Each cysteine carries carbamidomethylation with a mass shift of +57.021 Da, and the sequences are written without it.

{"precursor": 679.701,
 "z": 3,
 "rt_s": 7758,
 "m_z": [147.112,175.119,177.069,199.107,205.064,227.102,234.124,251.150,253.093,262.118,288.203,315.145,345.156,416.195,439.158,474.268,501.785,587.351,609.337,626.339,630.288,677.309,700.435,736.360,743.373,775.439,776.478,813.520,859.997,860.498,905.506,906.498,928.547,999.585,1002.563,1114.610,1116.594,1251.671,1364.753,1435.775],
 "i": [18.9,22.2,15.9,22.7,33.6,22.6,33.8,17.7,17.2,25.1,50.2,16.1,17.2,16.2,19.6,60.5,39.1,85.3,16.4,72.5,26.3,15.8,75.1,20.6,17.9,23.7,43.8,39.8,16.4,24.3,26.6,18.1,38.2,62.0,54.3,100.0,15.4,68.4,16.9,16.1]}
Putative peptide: M(ox)GNGLLAIHDADILLGELR
Confidence in the match: 0.99
Modified residues: oxidation on M1
Chemical formula: C88H149N25O28S
Share of listed intensity explained: 63%
Backbone bonds with an ion: 13 of 18
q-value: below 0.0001
Taxon: Bdellovibrio bacteriovorus
Stretches of unproven order: M1-G2, G4-A7, G16-E17
Identified fragments: y1 = 175.119; y2 = 288.203; y4 = 474.268; y5 = 587.351; y6 = 700.435; y7 = 813.520; y8 = 928.547; y9 = 999.585; y10 = 1114.610; y11 = 1251.671; y11(2+) = 626.339; y12 = 1364.753; y16(2+) = 859.997; b2 = 205.064; b7-CH4SO = 609.337; a2 = 177.069; IH internal = 251.150; HD internal = 253.093; HDAD internal = 439.158; y16(2+)+i = 860.498

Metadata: Recorded for this sample: organism: Bdellovibrio bacteriovorus; material: cells; extract: whole cell extract; method: Q Exactive, HCD, 120 min gradient. Digestion was done with trypsin. MS/MS fragmentation: HCD.